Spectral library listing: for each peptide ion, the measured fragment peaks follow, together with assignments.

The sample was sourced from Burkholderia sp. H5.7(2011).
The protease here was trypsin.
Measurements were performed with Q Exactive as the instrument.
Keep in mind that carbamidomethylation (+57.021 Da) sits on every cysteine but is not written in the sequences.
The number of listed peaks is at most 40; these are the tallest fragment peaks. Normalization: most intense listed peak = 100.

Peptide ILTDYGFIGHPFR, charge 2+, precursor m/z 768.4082
110.072	7	immonium H
120.081	10	immonium F
129.103	10	?
136.076	23	immonium Y
175.120	22	y1
199.181	100	a2
207.785	9	?
215.139	8	internal LT
217.082	11	internal TD
227.176	60	b2
312.156	7	internal LTD-H2O
328.224	9	b3
330.166	9	internal LTD
336.120	5	internal DYG
368.161	7	internal YGF
380.146	10	internal TDY
402.214	8	y3-NH3
419.240	78	y3
425.242	7	b4-H2O
443.251	10	b4
465.236	5	?
465.752	8	y8 2+
547.283	15	y9 2+
556.306	20	y4
557.300	6	?
584.232	7	?
604.794	6	y10 2+
613.321	79	y5
646.316	6	y11-H2O 2+
655.323	19	y11 2+
697.322	5	?
711.862	8	y12 2+
726.406	53	y6
759.396	5	parent-H2O 2+
873.475	26	y7
930.497	100	y8
1093.560	56	y9
1208.589	37	y10
1309.637	71	y11
1422.703	5	?
Reliability: secure, 99%

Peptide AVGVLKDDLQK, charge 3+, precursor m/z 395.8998
84.045	16	immonium Q-NH3
84.081	36	immonium K-NH3
86.097	74	immonium L/I
101.071	16	immonium Q
120.081	29	?
129.102	100	y1-H2O
130.086	16	y1-NH3
136.076	10	?
143.118	99	a2
147.112	20	y1
157.097	12	?
171.113	20	b2
175.119	26	?
183.113	10	?
186.087	11	?
201.123	35	?
229.118	13	?
242.186	9	?
360.172	7	?
385.256	8	?
388.255	7	y3
430.248	18	y7 2+
435.270	10	?
463.226	23	?
485.328	8	?
503.279	7	y4
508.293	28	y9 2+
513.311	18	?
517.348	9	?
533.329	10	?
549.346	9	?
563.331	38	?
576.313	9	?
604.367	14	?
618.310	20	y5
628.326	8	?
692.372	31	?
741.406	8	?
746.403	22	y6
859.491	16	y7
Reliability: secure, 99%

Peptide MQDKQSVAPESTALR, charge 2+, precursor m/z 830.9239
129.103	16	?
149.074	14	?
175.119	27	y1
226.119	14	?
243.080	9	b2-NH3
244.094	8	internal QD
244.131	22	internal DK
260.107	32	b2
304.163	8	?
354.179	7	?
355.165	6	?
372.188	12	internal QDK
375.134	28	b3
503.230	14	b4
520.257	6	?
547.319	14	y5
613.275	14	b5-H2O
614.270	10	?
631.286	32	b5
643.856	14	y12 2+
644.362	15	y12 2+ M+1
701.380	14	y13 2+
718.319	12	b6
756.401	8	?
757.387	6	?
773.417	99	y7
799.380	7	b7-H2O
813.422	11	?
817.391	15	b7
821.927	8	?
822.412	21	parent-NH3 2+
838.309	6	?
844.454	100	y8
888.427	14	b8
943.522	37	y9
1030.555	94	y10
1140.594	7	y11-H2O
1141.592	18	y11-NH3
1158.617	61	y11
1401.743	16	y13
Reliability: secure, 99%

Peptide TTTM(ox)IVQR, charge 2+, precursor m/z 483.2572
70.066	47	?
72.081	61	immonium V
74.061	38	a1
84.045	49	immonium Q-NH3
84.081	50	?
86.097	57	immonium L/I
101.071	35	immonium Q
129.102	94	?
130.087	44	?
136.075	32	?
157.097	28	?
175.106	32	a2
175.121	71	y1
185.091	27	b2-H2O
203.102	37	b2
316.640	100	?
331.644	52	?
366.155	33	?
400.177	34	?
402.246	50	y3
406.174	57	?
406.666	52	?
412.174	39	?
412.668	25	?
414.721	30	?
415.179	79	?
421.180	59	?
421.672	43	?
423.689	30	?
424.187	68	?
430.185	80	?
439.190	27	?
473.723	39	?
474.219	44	?
515.329	72	y4
598.366	36	y5-CH4SO
662.370	43	y5
699.413	72	y6-CH4SO
726.368	25	?
763.409	57	y6
Reliability: secure, 99%